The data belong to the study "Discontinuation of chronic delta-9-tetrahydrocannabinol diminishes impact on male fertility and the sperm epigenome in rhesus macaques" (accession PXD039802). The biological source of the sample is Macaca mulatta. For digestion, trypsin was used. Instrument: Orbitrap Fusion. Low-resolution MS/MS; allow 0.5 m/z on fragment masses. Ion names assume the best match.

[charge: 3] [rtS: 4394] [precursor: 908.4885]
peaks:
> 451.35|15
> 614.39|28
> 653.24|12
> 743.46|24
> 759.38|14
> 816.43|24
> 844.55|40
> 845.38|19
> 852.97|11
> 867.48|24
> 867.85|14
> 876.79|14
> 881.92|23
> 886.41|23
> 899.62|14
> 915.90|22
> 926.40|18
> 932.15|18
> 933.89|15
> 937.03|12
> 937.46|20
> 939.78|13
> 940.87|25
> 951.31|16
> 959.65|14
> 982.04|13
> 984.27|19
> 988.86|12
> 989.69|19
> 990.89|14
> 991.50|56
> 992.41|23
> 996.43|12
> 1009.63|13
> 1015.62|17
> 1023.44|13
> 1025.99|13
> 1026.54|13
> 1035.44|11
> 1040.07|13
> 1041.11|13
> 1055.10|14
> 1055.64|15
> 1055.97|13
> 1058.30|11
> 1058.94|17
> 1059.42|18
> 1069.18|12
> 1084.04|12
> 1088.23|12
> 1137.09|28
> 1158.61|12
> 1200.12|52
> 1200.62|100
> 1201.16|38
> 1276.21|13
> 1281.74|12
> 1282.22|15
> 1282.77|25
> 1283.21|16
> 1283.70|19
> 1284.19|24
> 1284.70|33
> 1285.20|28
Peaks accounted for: [(451.35, "y1 +K(+304.21)"), (614.39, "y2 +Y"), (743.46, "y3 +E"), (844.55, "y4 +T"), (991.50, "y5 +F"), (937.46, "y13^2"), (759.38, "b8^2"), (816.43, "b9^2 +N"), (1055.64, "b13^2"), (1137.09, "b14^2 +Y"), (1284.70, "b6-NH3"), (845.38, "y4 13C"), (992.41, "y5 13C")]
Candidate peptides:
1. (+304.21)-K(+304.21)LC(+57.02)AGYSENTFTEYK(+304.21) (0.99)
Molecular formula: C104[13C]21H194N22[15N]6O36S
Protein's organism: Macaca mulatta
Cleavage: one end was not made by the enzyme
Residues the ladder does not order: K1-L2, C3-E8